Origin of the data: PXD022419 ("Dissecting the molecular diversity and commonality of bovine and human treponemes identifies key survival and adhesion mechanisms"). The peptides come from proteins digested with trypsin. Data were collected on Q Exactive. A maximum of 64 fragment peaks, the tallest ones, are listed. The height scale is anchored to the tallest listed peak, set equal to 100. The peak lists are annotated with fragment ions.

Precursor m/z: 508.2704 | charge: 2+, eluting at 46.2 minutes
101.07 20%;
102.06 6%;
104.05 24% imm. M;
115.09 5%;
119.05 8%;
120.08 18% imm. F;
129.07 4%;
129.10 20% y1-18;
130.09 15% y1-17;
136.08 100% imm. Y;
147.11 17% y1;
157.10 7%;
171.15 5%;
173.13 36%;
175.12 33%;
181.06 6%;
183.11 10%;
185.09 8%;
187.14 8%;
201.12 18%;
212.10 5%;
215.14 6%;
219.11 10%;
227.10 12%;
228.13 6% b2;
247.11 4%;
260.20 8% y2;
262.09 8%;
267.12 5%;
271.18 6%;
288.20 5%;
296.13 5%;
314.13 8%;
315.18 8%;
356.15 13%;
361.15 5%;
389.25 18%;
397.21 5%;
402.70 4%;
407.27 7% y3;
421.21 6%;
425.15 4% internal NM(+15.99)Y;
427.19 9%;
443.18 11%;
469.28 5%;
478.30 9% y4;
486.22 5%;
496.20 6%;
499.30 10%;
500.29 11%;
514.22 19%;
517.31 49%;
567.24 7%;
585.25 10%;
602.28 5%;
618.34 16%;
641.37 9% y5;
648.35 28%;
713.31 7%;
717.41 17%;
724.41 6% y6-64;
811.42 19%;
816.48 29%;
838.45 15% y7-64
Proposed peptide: INM(+15.99)YAFLK
Est. probability: 99%
Not ruled out: -
Chemical formula: C48H74N10O12S
Calculated mass: 1014.5208 Da
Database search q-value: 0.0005
Protein: Leucine-rich repeat domain-containing protein (HMPREF9195_01438, A0AA87NLN1)
Residues: 162-169
Neutral mass: 1014.526 Da
Residues whose order the peaks leave open: I1-N2
Probably mixed in: SPEEAAQYMQTIR (3+, m/z 508.58): 175.12 = y1 | 185.09 = b2 | 288.20 = y2 | 314.13 = b3 | 389.25 = y3 | 443.18 = b4 | 514.22 = b5 | 517.31 = y4 | 585.25 = b6 | 648.35 = y5 | 713.31 = b7 | 811.42 = y6